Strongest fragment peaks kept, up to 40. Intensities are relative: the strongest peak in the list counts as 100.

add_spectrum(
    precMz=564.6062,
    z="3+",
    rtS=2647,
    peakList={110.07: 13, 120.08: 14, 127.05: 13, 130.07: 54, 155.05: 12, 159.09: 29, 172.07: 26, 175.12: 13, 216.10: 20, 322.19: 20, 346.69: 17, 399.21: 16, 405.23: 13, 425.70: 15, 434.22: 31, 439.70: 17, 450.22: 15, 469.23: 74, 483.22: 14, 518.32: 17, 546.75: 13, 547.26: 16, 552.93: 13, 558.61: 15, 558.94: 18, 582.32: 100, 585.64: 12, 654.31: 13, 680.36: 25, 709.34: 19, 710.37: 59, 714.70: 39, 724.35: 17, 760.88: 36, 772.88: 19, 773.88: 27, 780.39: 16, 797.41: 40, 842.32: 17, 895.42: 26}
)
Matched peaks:
| m/z | ion |
|---|---|
| 582.32 | y4 |
| 469.23 | y3 |
| 710.37 | y5 |
| 797.41 | y6 |
| 760.88 | y12^2+ |
| 159.09 | imm. W |
| 172.07 | b2 |
| 895.42 | b8 |
| 322.19 | y2 |
| 216.10 | internal-NT |
| 709.34 | b7 |
| 558.94 | p-17^3+ |
| 518.32 | y4-64 |
| 439.70 | b8-17^2+ |
| 547.26 | b10-18^2+ isotope |
| 399.21 | y6^2+ |
| 780.39 | y6-17 |
| 558.61 | p-18^3+ |
| 483.22 | b9-17^2+ |
| 120.08 | imm. F |
| 175.12 | y1 |
| 546.75 | b10-18^2+ |
| 110.07 | imm. H |
| 405.23 | y3-64 |
| 155.05 | b2-17 |
Candidates, best first:
1) GNTLHEGWSQIM(+15.99)FR (firm, 99%)
Mods: oxidation on M12
Formula: C74H110N22O22S
Intensity explained: 67%
Protein match: Calpain-13 (CAPN13, Q6MZZ7)
Position in protein: 340-353
Species: Homo sapiens
Neutral mass: 1690.797 Da

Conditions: Sample species: Homo sapiens. Fragmentation used: HCD.